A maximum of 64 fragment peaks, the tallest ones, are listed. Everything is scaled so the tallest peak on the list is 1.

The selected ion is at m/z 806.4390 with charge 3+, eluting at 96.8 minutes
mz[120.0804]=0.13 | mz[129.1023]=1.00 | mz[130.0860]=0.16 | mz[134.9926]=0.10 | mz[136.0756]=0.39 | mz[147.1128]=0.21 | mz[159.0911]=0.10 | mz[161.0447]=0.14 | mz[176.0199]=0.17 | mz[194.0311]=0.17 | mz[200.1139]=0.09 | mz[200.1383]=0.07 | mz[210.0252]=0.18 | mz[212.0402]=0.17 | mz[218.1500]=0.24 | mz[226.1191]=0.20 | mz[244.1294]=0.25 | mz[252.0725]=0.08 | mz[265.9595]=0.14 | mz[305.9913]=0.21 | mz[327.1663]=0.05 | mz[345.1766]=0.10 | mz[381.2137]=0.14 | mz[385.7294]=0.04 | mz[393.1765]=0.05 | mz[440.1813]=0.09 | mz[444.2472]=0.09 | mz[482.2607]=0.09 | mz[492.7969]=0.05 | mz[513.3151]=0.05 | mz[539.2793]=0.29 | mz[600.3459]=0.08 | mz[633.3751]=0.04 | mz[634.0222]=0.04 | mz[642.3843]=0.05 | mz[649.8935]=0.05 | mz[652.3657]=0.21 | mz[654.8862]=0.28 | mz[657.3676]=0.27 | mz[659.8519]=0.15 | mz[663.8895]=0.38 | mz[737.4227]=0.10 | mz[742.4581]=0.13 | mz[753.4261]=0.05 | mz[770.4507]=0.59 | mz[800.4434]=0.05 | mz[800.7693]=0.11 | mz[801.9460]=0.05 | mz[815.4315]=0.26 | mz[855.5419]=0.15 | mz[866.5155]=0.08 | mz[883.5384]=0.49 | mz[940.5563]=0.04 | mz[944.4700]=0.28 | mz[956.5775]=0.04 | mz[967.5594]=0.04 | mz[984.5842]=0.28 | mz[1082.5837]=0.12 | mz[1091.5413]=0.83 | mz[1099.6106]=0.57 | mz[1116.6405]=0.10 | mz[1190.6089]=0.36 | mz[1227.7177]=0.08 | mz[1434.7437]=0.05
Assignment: (carb)-RLSLSGLLTDKVFEYIGTYAK
P(correct): 60%
Precursor neutral mass: 2416.295 Da
Fragment annotation:
- F immonium, 120.0804
- y1-H2O, 129.1023
- y1-NH3, 130.0860
- Y immonium, 136.0756
- y1, 147.1128
- b1, 200.1139
- y2-H2O, 200.1383
- y2, 218.1500
- internal-DK, 244.1294
- internal-TDK-H2O, 327.1663
- internal-TDK, 345.1766
- y3, 381.2137
- b7++, 385.7294
- internal-GTYA, 393.1765
- internal-FEY, 440.1813
- internal-TDKV, 444.2472
- y4, 482.2607
- b9++, 492.7969
- b4, 513.3151
- y5, 539.2793
- b5, 600.3459
- y6, 652.3657
- b12-H2O++, 654.8862
- b6, 657.3676
- y11++, 659.8519
- b12++, 663.8895
- b13++, 737.4227
- a7, 742.4581
- b7-NH3, 753.4261
- b7, 770.4507
- precursor-H2O+++, 800.4434
- precursor-NH3+++, 800.7693
- b14++, 801.9460
- y7, 815.4315
- a8, 855.5419
- b8-NH3, 866.5155
- b8, 883.5384
- y8, 944.4700
- b9-NH3, 967.5594
- b9, 984.5842
- b10-NH3, 1082.5837
- y9, 1091.5413
- b10, 1099.6106
- y10, 1190.6089

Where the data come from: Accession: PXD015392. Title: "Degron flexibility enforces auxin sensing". Source organism: Arabidopsis thaliana. Cleaved with trypsin. Spectrometer: Q Exactive Plus.